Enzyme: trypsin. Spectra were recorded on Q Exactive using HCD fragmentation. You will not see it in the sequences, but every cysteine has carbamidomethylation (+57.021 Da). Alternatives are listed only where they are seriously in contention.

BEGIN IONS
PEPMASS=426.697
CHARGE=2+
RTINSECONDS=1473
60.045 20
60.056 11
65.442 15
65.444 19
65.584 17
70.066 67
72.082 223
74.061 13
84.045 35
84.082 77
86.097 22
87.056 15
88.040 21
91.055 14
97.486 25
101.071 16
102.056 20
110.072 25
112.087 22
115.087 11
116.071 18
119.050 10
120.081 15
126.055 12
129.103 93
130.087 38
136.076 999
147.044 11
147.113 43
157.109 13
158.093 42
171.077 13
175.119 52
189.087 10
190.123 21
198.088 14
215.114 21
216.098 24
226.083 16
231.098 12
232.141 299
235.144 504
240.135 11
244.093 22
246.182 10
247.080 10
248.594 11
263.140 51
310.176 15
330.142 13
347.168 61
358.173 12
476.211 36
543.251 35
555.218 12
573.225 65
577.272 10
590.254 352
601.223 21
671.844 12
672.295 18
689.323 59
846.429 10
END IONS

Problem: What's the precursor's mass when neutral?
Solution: (m/z − 1.00728) × 2 = 851.379 Da.

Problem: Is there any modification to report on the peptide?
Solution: No, there is none to report.

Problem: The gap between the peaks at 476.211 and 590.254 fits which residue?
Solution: The gap comes to 114.043. The residue that fits is asparagine (N), residue mass 114.043.

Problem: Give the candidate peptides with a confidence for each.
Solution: YVNEDGR
Estimated confidence: 99%
Other possibilities: none

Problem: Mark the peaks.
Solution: 72.082 Imm-V; 84.045 Imm-E-H2O; 87.056 Imm-N; 88.040 Imm-D; 102.056 Imm-E; 112.087 Imm-R-NH3; 136.076 Imm-Y; 157.109 y1-H2O; 158.093 y1-NH3; 175.119 y1; 215.114 y2-NH3; 216.098 NE-CO internal; 226.083 NE-H2O internal; 232.141 y2; 235.144 a2; 244.093 NE internal; 263.140 b2; 330.142 y3-NH3; 347.168 y3; 476.211 y4; 573.225 y5-NH3; 590.254 y5; 672.295 y6-NH3; 689.323 y6

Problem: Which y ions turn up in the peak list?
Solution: y1, y2, y3, y4, y5 and y6.

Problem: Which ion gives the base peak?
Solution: For m/z 136.076, the assignment is Imm-Y: the immonium ion of tyrosine.

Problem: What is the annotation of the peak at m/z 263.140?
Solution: The peak at m/z 263.140 belongs to b2, i.e. the first 2 residues (YV), charge 1+.